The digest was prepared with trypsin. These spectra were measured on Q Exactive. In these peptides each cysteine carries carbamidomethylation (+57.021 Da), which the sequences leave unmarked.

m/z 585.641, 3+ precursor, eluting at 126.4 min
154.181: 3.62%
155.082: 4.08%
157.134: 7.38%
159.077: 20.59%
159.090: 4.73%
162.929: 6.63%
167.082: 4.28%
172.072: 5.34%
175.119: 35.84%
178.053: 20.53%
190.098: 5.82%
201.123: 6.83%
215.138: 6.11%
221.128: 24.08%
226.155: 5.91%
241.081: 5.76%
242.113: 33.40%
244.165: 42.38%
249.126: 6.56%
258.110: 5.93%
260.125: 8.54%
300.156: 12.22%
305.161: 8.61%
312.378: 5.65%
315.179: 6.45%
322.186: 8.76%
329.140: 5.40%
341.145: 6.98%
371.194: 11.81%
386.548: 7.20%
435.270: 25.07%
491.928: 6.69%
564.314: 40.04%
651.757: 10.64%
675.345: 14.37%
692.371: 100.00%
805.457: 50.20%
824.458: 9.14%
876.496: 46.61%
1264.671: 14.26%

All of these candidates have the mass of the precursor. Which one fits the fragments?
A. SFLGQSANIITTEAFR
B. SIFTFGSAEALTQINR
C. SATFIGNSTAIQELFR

C, that is, SATFIGNSTAIQELFR. How many b and y ions match? 2 for A, 2 for B and 9 for C.

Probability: 99%
Annotated peaks:
| m/z | ion |
|---|---|
| 692.371 | y5 |
| 805.457 | y6 |
| 876.496 | y7 |
| 564.314 | y4 |
| 175.119 | y1 |
| 242.113 | b3-H2O |
| 435.270 | y3 |
| 159.077 | b2 |
| 675.345 | y5-NH3 |
| 371.194 | int(IQE) |
| 322.186 | y2 |
| 305.161 | y2-NH3 |
| 260.125 | b3 |
| 258.110 | int(QE) |
| 172.072 | int(GN) |